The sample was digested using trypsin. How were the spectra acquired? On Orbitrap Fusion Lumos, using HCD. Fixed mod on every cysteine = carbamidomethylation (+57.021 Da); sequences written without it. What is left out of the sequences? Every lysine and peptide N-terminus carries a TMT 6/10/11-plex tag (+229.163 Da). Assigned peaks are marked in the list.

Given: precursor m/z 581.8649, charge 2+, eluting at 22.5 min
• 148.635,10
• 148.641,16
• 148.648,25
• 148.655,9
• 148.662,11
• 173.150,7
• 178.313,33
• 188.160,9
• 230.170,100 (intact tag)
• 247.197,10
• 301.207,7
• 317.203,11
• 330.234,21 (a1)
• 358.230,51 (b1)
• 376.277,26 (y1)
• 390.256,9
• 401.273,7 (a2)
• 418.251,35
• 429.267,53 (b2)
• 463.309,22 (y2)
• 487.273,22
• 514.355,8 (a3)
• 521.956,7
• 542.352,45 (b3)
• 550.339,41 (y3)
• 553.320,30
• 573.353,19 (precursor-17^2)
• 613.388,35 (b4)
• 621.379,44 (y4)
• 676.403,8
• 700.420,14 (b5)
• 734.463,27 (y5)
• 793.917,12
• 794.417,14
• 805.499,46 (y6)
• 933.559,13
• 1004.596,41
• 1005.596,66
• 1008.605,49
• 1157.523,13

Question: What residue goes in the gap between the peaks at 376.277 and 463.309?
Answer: The separation is 87.032, consistent with serine (S) at residue mass 87.032.

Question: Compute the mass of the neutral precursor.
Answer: By the relation M = (m/z − 1.00728) × 2, M is 1161.715 Da.

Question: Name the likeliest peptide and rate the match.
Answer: QALASSK, probability 99%